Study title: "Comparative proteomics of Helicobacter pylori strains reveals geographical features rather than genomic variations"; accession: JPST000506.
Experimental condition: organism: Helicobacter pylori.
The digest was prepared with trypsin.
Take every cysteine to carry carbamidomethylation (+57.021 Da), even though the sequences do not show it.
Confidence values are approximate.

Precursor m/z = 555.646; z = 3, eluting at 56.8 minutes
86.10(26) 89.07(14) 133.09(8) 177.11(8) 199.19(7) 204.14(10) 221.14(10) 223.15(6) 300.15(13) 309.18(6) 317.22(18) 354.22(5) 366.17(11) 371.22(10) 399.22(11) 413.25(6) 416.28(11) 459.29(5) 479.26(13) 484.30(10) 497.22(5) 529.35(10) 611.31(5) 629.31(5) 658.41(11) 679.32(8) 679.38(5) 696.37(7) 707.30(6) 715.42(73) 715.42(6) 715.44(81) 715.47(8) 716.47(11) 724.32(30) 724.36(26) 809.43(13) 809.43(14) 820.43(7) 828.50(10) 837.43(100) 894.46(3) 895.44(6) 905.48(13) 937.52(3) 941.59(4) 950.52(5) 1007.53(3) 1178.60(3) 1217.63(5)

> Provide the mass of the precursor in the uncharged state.
Computed: 1663.916 Da. Method: (m/z − 1.00728) × 3.

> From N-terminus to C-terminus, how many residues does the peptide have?
15 amino acid residues.

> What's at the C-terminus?
Lysine, K.

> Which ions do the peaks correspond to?
mz,ion
837.43,b7+
715.44,y7+
86.10,Imm-L/I
724.36,b6+
317.22,y3+
479.26,b4+
809.43,a7+
300.15,int IGE
366.17,b3+
399.22,int GELV
416.28,y4+
658.41,y6+
828.50,y8+
204.14,y2+
497.22,int DHLM
950.52,b8+
941.59,y9+
1007.53,b9+

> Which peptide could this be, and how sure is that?
LDHLMNLIGELVLGK
Estimated confidence: near certain, 99%

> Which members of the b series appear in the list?
b3, b4, b6, b7, b8 and b9.